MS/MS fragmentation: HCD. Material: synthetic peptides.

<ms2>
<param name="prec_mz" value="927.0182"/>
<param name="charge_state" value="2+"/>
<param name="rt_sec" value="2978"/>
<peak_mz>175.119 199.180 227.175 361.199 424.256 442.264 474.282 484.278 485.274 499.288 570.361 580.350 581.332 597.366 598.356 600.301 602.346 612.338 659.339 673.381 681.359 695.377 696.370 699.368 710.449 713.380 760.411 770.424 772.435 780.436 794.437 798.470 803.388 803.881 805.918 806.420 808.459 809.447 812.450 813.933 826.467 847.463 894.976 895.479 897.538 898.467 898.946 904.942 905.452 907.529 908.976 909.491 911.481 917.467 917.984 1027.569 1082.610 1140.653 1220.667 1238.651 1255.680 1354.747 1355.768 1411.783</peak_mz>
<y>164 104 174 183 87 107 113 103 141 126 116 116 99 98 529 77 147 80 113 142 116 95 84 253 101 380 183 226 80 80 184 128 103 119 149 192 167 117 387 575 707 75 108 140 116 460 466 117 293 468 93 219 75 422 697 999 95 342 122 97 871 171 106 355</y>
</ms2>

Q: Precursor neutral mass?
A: Taking the proton mass 1.00728 off the m/z and then multiplying by 2 gives 1852.022 Da.

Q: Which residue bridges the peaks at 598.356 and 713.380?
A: Taking the difference yields 115.024, in agreement with aspartate (D), residue mass 115.027.

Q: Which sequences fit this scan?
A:
* ILSQGVDLVPASAQLWR | 99%

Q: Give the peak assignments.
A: y9 = 1027.569, y11 = 1255.680, b8 = 826.467, y15 2+ = 813.933, b6 = 598.356, b9-H2O = 907.529, b7 = 713.380, y10 = 1140.653, y14 2+ = 770.424, y6 = 760.411, y2 = 361.199, b2 = 227.175, y12 = 1354.747, b8-H2O = 808.459, y1 = 175.119, y4 = 602.346, y5 = 673.381, a8 = 798.470, b5 = 499.288, b8-NH3 = 809.447, a6 = 570.361, b6-H2O = 580.350, y3 = 474.282, b4 = 442.264, a2 = 199.180, b6-NH3 = 581.332, y11-NH3 = 1238.651, b7-H2O = 695.377, b4-H2O = 424.256, y8-NH3 = 911.481

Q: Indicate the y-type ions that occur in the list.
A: y1, y2, y3, y4, y5, y6, y9, y10, y11, y12, y14 and y15.

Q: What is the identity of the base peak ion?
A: The peak at m/z 1027.569 is y9: the last 9 residues (VPASAQLWR), charge 1+.